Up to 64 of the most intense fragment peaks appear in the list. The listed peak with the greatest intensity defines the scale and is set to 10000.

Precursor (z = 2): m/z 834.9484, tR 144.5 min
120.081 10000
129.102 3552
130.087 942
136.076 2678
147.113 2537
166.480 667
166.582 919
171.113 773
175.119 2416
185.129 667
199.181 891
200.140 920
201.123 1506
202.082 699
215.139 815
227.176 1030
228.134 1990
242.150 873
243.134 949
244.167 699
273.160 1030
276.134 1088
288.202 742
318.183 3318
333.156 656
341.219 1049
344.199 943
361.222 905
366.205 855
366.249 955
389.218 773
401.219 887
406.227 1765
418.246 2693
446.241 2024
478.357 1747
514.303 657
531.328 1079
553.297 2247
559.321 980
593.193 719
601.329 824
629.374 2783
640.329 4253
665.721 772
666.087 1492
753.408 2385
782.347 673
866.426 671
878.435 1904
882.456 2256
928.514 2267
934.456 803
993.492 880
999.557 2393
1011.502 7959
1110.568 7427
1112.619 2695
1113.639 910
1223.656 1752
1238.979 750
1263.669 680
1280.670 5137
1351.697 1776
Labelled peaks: y1 147.113, y4 406.227, y5 553.297, y6 640.329, y7 753.408, y8 882.456, y9 1011.502, y10 1110.568, y11 1223.656, y12 1280.670, y13 1351.697, b2 171.113, b3 318.183, b4 389.218, b5 446.241, b6 559.321, b12 1263.669, y1-H2O 129.102, y1-NH3 130.087, y9-H2O 993.492, a4 361.222, a5 418.246, a6 531.328, internal IS 201.123, internal EI-CO 215.139, internal AGL 242.150, internal EI 243.134, internal GFA 276.134, internal GFAG 333.156, internal AGLV 341.219, imm F 120.081
Assignment: LGFAGLVQ[Deamidated]EISFGTTK
Est. probability: 99%
Could also be: none in contention
Elemental formula: C77H121N17O24
Monoisotopic mass: 1667.8770 Da
Precursor error: +3.1 ppm
Intensity explained: 65%
Bonds covered: 12 of 15
Source protein: T-complex protein 1 subunit epsilon (CCT5, P48643)
Position in protein: 353-368
Taxon: Homo sapiens
Measured neutral mass: 1667.882 Da
Order not shown by the fragments: L1-G2, G13-T15

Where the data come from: Origin (species): Homo sapiens. Sample details: strain: HEK293; material: cells; dose: 25 µg peptide. Proteins were digested with trypsin. How were the ions fragmented? By HCD.